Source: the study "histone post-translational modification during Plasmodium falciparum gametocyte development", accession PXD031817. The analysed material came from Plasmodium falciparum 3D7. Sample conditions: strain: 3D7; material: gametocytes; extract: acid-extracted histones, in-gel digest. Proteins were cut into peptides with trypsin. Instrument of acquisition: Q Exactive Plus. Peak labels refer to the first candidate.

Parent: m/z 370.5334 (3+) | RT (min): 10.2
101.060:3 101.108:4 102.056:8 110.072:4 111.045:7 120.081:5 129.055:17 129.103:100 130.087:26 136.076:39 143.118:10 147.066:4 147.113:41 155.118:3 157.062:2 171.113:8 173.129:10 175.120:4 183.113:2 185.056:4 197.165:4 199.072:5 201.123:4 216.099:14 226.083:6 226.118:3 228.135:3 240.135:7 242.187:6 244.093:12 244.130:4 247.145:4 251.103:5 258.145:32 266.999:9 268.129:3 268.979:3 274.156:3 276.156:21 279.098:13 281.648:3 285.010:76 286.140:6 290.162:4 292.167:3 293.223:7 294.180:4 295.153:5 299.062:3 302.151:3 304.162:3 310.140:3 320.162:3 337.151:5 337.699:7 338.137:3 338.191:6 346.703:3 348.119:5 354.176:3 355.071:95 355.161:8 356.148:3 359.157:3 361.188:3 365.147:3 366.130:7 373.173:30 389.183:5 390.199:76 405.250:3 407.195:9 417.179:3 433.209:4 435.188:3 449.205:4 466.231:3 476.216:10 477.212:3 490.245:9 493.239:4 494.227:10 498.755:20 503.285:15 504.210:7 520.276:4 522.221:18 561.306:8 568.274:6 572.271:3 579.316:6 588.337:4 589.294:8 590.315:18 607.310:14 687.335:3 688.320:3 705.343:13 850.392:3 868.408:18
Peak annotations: 147.113: y1; 276.156: y2; 390.199: y3; 503.285: y4; 590.315: y5; 705.343: y6; 868.408: y7; 498.755: y8++; 242.187: b2; 405.250: b3; 520.276: b4; 607.310: b5; 304.162: b5++; 129.103: y1-H2O; 130.087: y1-NH3; 258.145: y2-H2O; 373.173: y3-NH3; 687.335: y6-H2O; 688.320: y6-NH3; 850.392: y7-H2O; 490.245: y8-NH3++; 589.294: b5-H2O; 295.153: b5-H2O++; 579.316: a5; 348.119: int YDS-H2O; 366.130: int YDS; 407.195: int KYD; 494.227: int KYDS; 101.108: imm(K); 102.056: imm(E); 136.076: imm(Y)
Matches:
  IKYDSINEK: 0.99
PTMs: none; Elemental formula: C49H80N12O17; Calculated monoisotopic mass: 1108.5764 Da; Error: +1.7 ppm; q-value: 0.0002; Source protein: Osmiophilic body protein G377 (PF3D7_1250100, Q8I4T3); Position in protein: 2625-2633